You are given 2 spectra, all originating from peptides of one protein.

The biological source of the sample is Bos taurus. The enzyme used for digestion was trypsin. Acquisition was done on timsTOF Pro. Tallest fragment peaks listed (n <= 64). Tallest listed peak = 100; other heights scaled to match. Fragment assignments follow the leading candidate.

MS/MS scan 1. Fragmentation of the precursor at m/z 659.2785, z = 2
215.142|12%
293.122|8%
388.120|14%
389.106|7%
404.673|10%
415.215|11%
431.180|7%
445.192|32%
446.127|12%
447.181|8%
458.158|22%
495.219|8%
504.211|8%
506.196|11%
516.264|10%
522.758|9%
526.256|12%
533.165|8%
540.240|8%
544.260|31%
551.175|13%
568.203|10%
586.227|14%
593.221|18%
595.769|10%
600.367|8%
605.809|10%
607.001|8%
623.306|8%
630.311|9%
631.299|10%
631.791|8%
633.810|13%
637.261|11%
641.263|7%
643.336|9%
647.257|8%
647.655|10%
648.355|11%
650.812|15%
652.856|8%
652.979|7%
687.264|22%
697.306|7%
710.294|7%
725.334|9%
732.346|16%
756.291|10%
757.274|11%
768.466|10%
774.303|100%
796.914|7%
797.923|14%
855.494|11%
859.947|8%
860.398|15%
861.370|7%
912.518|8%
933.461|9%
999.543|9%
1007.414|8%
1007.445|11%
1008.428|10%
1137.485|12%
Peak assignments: 458.16 = y3 | 586.23 = y4 | 687.26 = y5 | 774.30 = y6 | 445.19 = b4 | 544.26 = b5 | 631.30 = b6 | 732.35 = b7 | 860.40 = b8 | 1007.45 = b9 | 568.20 = y4-H2O | 756.29 = y6-H2O | 757.27 = y6-NH3 | 526.26 = b5-H2O | 215.14 = a2 | 516.26 = a5 | 431.18 = int(ESDV) | 506.20 = int(TQM(+15.99)E)
ID: LESDVSTQM(+15.99)EY
Estimated confidence: 0.99

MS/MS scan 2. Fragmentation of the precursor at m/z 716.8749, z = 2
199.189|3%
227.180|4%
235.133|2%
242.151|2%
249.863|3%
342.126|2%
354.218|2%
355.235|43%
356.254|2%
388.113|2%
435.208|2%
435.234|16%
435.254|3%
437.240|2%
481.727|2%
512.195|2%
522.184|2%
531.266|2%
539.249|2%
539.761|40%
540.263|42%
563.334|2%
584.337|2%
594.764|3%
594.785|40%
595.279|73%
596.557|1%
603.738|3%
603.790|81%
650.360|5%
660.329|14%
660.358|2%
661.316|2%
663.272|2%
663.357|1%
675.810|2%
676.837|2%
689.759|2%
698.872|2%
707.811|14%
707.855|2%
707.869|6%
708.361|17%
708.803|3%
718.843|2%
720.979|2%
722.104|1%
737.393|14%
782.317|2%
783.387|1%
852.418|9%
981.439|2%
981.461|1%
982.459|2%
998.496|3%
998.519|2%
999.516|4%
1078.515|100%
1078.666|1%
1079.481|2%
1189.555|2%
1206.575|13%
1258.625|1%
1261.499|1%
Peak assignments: 435.23 = y3 | 563.33 = y4 | 650.36 = y5 | 737.39 = y6 | 852.42 = y7 | 981.46 = y8 | 1078.52 = y9 | 539.76 = y9(2+) | 1206.58 = y10 | 603.79 = y10(2+) | 660.33 = y11(2+) | 355.24 = b3 | 783.39 = b7 | 998.52 = b9 | 1258.63 = b11 | 1189.56 = y10-NH3 | 594.79 = y10-H2O(2+) | 595.28 = y10-NH3(2+) | 435.25 = b4-NH3 | 707.87 = precursor-H2O(2+) | 708.36 = precursor-NH3(2+) | 242.15 = int(IQ) | 540.26 = y9(2+) iso1 | 982.46 = y8 iso1
ID: LIQPEDSSKPYR
Estimated confidence: 0.99

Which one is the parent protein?
Fibrinogen beta chain (FGB, P02676).

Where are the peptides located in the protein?
LESDVSTQMEY (189-199), LIQPEDSSKPYR (233-244).

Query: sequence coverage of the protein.
Coverage: 23 of 468 residues, 5%.